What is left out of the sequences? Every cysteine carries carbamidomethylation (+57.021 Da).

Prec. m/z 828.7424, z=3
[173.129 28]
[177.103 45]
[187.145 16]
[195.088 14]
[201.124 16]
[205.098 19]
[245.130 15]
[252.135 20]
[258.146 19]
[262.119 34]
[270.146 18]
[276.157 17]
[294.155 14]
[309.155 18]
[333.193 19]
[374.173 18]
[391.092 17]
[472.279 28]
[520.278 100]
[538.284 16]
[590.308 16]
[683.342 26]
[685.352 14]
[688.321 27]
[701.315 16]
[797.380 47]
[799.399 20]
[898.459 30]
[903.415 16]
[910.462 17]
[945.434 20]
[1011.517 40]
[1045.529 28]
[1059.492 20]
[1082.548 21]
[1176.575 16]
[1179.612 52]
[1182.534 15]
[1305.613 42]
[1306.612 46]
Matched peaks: 276.157 (y2 +EK), 520.278 (y4 +PF), 683.342 (y5 +Y), 797.380 (y6 +N), 910.462 (y7 +I), 1011.517 (y8 +T), 1082.548 (y9 +A), 1179.612 (y10 +P), 590.308 (y10++), 205.098 (b2 +GF), 262.119 (b3 +G), 799.399 (b8), 898.459 (b9 +V), 1045.529 (b10 +F), 1176.575 (b11 +M), 1305.613 (b12 +E), 258.146 (y2-H2O), 177.103 (a2), 195.088 (internal GH), 245.130 (internal PF), 252.135 (internal PAT-H2O), 270.146 (internal PAT), 294.155 (internal GHV), 374.173 (internal PFE), 1306.612 (b12 13C)
Potential peptides:
* GFGVMLGHVFMEPATINYPFEK [0.99]
Chemical formula: C117H170N26O30S2
Precursor mass error: +1.5 ppm
Bond coverage: 14 of 21
Neutral mass: 2483.205 Da

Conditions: Proteins were subjected to digestion with trypsin. MS/MS fragmentation: HCD.